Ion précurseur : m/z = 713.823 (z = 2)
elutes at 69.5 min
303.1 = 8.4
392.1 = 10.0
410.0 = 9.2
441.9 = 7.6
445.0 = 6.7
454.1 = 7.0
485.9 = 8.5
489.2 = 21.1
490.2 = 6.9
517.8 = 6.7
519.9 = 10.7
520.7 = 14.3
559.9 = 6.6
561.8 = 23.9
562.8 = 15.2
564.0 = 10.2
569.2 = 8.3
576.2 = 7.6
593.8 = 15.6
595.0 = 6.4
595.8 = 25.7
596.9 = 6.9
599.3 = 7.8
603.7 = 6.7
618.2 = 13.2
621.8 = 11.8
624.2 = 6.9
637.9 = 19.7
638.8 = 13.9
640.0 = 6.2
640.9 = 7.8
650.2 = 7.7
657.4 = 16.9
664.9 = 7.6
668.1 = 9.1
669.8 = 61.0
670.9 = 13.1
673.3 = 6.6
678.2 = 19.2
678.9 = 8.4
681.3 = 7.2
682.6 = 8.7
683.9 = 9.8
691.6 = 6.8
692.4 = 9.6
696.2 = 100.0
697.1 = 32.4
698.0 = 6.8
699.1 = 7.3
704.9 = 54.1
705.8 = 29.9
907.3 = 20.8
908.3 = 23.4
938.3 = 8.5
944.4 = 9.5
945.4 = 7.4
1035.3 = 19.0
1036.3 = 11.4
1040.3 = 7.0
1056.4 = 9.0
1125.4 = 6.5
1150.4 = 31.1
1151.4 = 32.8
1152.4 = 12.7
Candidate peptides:
1) LYDGAW[Oxidation]SEWGAR, 75%
2) another sequence or form, 25%
Observed mass: 1425.631 Da
Identified fragments: 303.1: y3, 489.2: y4, 618.2: y5, 907.3: y7, 454.1: y7^2+, 1035.3: y9, 1150.4: y10, 657.4: y11^2+, 392.1: b3, 938.3: b8, 704.9: precursor-18^2+, 490.2: y4 isotope, 1036.3: y9 isotope

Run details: Organism(s): Escherichia coli. Experimental condition: method: C18 nanoLC, Orbitrap Fusion Lumos, positive mode, DDA CID. Proteins were digested with trypsin. Fragmentation used: CID. The fragment scans are low resolution (about ±0.5 m/z).